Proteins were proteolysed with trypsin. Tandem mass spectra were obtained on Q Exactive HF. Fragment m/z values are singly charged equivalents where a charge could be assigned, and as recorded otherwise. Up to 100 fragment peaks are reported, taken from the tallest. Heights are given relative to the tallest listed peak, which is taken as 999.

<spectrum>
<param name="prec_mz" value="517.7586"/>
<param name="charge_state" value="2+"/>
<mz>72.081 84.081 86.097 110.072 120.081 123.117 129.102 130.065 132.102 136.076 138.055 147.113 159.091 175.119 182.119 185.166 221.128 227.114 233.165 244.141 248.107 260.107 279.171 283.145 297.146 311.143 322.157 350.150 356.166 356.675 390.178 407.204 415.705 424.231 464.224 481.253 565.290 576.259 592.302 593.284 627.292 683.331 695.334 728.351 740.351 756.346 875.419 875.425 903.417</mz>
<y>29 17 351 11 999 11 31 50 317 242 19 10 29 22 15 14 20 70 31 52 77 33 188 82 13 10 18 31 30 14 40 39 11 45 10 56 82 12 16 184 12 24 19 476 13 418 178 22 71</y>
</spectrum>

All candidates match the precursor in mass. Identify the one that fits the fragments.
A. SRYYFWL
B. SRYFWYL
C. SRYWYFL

C, i.e. SRYWYFL.

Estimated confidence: 0.95
Peak assignments: 132.102 is y1 | 279.171 is y2 | 244.141 is b2 | 407.204 is b3 | 593.284 is b4 | 297.146 is b4++ | 756.346 is b5 | 903.417 is b6 | 227.114 is b2-NH3 | 390.178 is b3-NH3 | 576.259 is b4-NH3 | 565.290 is a4 | 728.351 is a5 | 875.419 is a6 | 322.157 is YW-CO internal | 350.150 is YW internal | 86.097 is imm L/I | 120.081 is imm F | 136.076 is imm Y | 159.091 is imm W